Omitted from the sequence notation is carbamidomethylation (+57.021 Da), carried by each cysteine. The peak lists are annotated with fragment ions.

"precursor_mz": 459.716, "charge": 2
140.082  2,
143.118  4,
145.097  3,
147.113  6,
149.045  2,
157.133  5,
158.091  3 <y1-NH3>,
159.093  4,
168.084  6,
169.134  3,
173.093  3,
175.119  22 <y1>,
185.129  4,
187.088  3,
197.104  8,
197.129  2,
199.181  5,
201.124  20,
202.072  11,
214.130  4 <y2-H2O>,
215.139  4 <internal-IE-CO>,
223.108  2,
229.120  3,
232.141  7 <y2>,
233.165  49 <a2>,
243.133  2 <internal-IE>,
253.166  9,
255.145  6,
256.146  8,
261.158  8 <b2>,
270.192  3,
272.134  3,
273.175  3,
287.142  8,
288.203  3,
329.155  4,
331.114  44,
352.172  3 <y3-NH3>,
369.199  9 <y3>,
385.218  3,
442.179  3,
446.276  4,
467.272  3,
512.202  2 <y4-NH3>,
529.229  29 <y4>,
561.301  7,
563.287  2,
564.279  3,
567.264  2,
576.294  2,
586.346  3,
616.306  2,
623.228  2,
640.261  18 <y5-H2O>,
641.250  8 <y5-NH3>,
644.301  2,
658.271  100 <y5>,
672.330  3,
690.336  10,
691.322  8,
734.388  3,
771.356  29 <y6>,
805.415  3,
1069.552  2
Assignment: FIECHGR (0.50); FLECHGR (0.50)
I/L variants: identical fragment masses.
Precursor neutral mass: 917.417 Da

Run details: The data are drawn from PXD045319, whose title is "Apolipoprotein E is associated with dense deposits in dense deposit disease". The biological source of the sample is Homo sapiens. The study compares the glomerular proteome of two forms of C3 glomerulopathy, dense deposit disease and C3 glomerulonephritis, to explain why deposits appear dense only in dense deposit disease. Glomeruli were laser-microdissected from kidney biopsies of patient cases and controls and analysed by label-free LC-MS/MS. Sample conditions: material: laser-microdissected glomeruli (FFPE kidney biopsy); clinical group: dense deposit disease. Proteins were cut into peptides with trypsin.